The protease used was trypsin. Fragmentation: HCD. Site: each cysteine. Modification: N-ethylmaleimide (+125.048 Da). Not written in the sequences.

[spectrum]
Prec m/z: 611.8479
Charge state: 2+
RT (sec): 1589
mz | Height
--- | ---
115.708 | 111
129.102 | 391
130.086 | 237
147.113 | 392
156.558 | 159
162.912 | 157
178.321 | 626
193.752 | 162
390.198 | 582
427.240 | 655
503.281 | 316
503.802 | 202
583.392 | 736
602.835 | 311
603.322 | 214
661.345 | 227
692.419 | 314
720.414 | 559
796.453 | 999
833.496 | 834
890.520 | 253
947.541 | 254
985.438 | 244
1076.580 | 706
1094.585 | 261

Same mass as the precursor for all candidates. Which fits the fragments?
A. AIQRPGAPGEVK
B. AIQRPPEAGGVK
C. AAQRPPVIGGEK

Choose C, AAQRPPVIGGEK. Matching the b and y ions to the spectrum gives 2 for A, 2 for B and 10 for C.

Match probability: 0.99
Marked peaks: 129.102 = y(1)-18, 130.086 = y(1)-17, 147.113 = y(1), 390.198 = y(4), 427.240 = b(4), 503.281 = y(5), 692.419 = a(7), 720.414 = b(7), 796.453 = y(8), 833.496 = b(8), 890.520 = b(9), 947.541 = b(10), 1076.580 = b(11)